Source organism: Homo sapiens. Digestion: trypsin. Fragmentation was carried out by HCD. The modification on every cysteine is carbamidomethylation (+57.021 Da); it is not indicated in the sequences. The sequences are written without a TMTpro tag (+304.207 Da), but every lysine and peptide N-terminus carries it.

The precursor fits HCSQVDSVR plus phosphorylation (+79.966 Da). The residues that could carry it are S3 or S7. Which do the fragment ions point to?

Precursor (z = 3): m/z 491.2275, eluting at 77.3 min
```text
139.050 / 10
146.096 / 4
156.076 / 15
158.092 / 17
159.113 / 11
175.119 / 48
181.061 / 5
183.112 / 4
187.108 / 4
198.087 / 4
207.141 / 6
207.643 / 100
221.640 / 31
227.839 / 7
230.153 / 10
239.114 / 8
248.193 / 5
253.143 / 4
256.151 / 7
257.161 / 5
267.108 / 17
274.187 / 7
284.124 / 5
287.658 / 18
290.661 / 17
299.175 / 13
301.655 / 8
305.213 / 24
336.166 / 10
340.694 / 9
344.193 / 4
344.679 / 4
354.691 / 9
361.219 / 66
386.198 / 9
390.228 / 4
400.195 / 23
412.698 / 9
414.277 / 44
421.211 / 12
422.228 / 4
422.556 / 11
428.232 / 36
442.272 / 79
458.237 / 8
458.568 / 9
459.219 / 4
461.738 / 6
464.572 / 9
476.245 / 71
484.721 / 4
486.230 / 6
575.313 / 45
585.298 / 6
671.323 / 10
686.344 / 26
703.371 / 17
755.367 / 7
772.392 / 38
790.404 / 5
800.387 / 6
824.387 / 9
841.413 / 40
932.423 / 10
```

The position is S3, as in HCS[Phospho]QVDSVR. When tested against y3 at 361.219, y4 at 476.245 and y5 at 575.313, the placement at S3 holds and the placement at S7 does not.

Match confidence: very high
Peak annotations: 158.09 [y1-NH3], 159.11 [internal SV-CO], 175.12 [y1], 187.11 [internal SV], 221.64 [b1 2+], 257.16 [y2-NH3], 274.19 [y2], 301.66 [b2 2+], 305.21 [tag ion], 336.17 [b3-H3PO4 2+], 344.19 [y3-NH3], 361.22 [y3], 400.20 [b4-H3PO4 2+], 414.28 [a1], 442.27 [b1], 458.24 [y4-H2O], 458.57 [parent-H3PO4 3+], 459.22 [y4-NH3], 476.25 [y4], 575.31 [y5], 671.32 [b3-H3PO4], 686.34 [y6-NH3], 703.37 [y6], 772.39 [y7-H3PO4], 932.42 [y8-H3PO4]